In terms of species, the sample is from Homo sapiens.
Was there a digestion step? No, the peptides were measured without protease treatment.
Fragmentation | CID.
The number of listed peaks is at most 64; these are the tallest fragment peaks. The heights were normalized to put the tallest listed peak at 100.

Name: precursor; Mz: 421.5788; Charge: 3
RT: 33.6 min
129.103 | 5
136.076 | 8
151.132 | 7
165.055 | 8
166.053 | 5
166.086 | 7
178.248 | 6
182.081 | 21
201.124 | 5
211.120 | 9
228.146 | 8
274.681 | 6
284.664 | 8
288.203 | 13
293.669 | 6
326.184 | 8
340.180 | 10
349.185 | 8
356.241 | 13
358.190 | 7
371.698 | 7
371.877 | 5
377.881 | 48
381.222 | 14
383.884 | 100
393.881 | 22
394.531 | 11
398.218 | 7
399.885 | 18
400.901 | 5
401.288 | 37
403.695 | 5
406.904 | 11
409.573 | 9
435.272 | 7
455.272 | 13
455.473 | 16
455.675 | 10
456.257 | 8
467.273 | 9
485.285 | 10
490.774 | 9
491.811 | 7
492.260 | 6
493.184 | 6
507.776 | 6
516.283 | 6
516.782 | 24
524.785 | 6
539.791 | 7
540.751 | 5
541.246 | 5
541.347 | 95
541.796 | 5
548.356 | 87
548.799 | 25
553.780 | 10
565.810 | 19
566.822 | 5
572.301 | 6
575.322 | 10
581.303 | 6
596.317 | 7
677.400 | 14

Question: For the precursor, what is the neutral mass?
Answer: 1261.715 Da; that is (m/z − 1.00728) times 3.

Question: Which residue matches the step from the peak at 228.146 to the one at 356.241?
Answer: The step is 128.095; lysine (K) has residue mass 128.095 and matches it.

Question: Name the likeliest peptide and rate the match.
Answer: ARKETEFLRL, secure, 99%

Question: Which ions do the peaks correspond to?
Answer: 288.203 (y2), 401.288 (y3), 548.356 (y4), 274.681 (y4^2+), 677.400 (y5), 228.146 (b2), 356.241 (b3), 485.285 (b4), 293.669 (b5^2+), 358.190 (b6^2+), 211.120 (b2-17), 467.273 (b4-18), 284.664 (b5-18^2+), 349.185 (b6-18^2+)

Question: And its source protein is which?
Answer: Serine/threonine-protein kinase 38 (STK38, Q15208), residues 70 to 79; it is shared, with other genes numbering 1.

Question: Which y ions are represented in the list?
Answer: y2, y3, y4 and y5.

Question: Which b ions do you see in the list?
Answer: b2, b3, b4, b5 and b6.

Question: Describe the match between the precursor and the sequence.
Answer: The computed m/z is 421.5787; the error is therefore +0.2 ppm.